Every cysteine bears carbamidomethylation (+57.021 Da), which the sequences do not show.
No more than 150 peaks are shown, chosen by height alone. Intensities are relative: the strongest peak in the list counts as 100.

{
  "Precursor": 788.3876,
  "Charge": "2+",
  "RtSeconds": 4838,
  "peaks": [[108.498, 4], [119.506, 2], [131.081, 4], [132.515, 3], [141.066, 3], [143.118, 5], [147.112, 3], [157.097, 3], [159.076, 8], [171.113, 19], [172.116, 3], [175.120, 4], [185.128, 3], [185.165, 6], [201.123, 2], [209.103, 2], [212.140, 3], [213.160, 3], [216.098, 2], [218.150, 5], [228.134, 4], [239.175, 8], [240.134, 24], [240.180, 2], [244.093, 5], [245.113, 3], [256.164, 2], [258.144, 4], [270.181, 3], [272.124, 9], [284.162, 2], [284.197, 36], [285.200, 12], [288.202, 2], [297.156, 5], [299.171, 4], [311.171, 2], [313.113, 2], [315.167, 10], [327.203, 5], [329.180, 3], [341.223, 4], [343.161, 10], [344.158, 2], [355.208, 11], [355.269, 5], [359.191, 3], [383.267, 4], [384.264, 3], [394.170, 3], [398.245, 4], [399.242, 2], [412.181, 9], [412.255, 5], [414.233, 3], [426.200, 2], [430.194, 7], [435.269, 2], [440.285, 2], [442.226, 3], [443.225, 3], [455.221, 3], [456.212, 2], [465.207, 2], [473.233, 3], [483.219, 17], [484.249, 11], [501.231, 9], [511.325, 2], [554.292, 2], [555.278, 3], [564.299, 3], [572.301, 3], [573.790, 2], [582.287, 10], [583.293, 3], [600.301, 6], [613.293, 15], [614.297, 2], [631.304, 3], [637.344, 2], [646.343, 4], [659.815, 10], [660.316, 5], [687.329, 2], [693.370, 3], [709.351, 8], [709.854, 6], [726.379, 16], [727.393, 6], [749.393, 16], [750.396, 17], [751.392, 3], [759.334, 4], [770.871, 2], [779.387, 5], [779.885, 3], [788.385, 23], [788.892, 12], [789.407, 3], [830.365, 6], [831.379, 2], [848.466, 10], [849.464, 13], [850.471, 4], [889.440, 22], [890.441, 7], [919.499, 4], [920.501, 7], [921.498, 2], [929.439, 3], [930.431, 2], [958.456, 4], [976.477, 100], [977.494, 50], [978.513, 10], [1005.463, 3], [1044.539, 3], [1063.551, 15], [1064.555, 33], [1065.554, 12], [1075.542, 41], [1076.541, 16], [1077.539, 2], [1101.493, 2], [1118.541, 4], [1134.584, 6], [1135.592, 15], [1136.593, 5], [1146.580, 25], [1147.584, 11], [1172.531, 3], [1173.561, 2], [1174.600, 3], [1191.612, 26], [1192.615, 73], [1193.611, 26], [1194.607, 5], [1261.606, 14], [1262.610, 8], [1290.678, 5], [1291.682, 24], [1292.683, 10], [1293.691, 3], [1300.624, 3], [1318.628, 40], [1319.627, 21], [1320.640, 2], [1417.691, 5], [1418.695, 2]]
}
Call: GTVGDAVSYIEEHAK [99%]
Modified residues: none | Monoisotopic mass: 1574.7577 Da | Error: +1.9 ppm | Explained intensity: 50% | Backbone bonds with an ion: 13 of 14 | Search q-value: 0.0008 | Observed mass: 1574.761 Da | Termini: one end was not made by the enzyme | Stretches of unproven order: G1-T2
What each peak is:
147.11	y1
218.15	y2
355.21	y3
484.25	y4
613.29	y5
726.38	y6
889.44	y7
976.48	y8
1075.54	y9
1146.58	y10
573.79	y10++
1261.61	y11
631.30	y11++
1318.63	y12
659.82	y12++
1417.69	y13
709.35	y13++
159.08	b2
258.14	b3
315.17	b4
430.19	b5
501.23	b6
600.30	b7
687.33	b8
201.12	y2-NH3
958.46	y8-H2O
1300.62	y12-H2O
141.07	b2-H2O
240.13	b3-H2O
297.16	b4-H2O
412.18	b5-H2O
483.22	b6-H2O
582.29	b7-H2O
131.08	a2
473.23	a6
572.30	a7
779.39	precursor-H2O++
788.39	precursor++
143.12	int AV-CO
157.10	int VG
171.11	int AV
209.10	int HA
244.09	int GDA
272.12	int VGD
343.16	int VGDA
172.12	int AV isotope
583.29	b7-H2O isotope
614.30	y5 isotope
660.32	y12++ isotope
709.85	y13++ isotope
779.89	precursor-H2O++ isotope
788.89	precursor++ isotope
890.44	y7 isotope
1076.54	y9 isotope
1077.54	y9 2nd isotope
1147.58	y10 isotope
1262.61	y11 isotope
1319.63	y12 isotope
1320.64	y12 2nd isotope
1418.70	y13 isotope

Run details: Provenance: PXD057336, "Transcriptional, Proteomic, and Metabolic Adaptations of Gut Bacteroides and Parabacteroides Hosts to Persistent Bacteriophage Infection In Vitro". Enzyme used for proteolysis: trypsin. Which instrument and fragmentation? Orbitrap Exploris 480 and HCD.